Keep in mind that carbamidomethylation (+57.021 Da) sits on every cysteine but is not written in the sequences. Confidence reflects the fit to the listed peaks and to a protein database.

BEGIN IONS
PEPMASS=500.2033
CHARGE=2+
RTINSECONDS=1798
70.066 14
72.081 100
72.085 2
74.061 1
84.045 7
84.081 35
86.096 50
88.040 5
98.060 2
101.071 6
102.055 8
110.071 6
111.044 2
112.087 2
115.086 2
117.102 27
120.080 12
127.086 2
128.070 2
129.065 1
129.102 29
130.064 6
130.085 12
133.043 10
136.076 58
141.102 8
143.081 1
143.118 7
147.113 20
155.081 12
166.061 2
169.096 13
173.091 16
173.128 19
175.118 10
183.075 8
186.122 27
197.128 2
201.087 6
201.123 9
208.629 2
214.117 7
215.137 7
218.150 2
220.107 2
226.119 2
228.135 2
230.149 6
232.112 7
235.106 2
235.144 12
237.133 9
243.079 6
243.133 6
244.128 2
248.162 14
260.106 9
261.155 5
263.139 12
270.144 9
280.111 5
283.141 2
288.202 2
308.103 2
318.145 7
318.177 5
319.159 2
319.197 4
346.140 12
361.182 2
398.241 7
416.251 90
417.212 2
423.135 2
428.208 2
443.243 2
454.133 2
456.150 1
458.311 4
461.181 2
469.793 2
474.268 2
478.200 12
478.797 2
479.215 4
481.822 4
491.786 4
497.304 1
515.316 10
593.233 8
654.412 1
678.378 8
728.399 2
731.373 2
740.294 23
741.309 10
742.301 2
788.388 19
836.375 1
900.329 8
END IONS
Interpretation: VCFDCGNK (prob. 99%)
Chemical formula: C40H62N12O14S2
Theoretical neutral mass: 998.3950 Da
Mass error: -2.9 ppm
Backbone bonds with an ion: 7 of 7
From protein: ADP-ribosylation factor GTPase-activating protein GLO3 (GLO3, P38682)
Observed mass: 998.392 Da
Residues the ladder does not order: none
Identified fragments: 72.081 = imm(V) | 84.081 = imm(K-NH3) | 129.102 = y1-H2O | 740.294 = y6 | 147.113 = y1 | 478.200 = y4 | 130.085 = y1-NH3 | 120.080 = imm(F) | 133.043 = imm(C(cam)) | 260.106 = b2 | 593.233 = y5 | 900.329 = y7 | 232.112 = a2 | 88.040 = imm(D) | 318.177 = y3 | 261.155 = y2 | 423.135 = internal-CFD | 244.128 = y2-NH3 | 461.181 = y4-NH3

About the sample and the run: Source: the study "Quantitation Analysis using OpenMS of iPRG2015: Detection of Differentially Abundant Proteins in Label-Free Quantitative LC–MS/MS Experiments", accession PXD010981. Species: Saccharomyces cerevisiae. Sample details: strain: S288c (ATCC 204508); material: tryptic digest of whole cells with spiked-in protein digests; spike-in mixture: sample 1. Digestion protease: trypsin. Tandem mass spectra were obtained on Q Exactive by means of HCD fragmentation.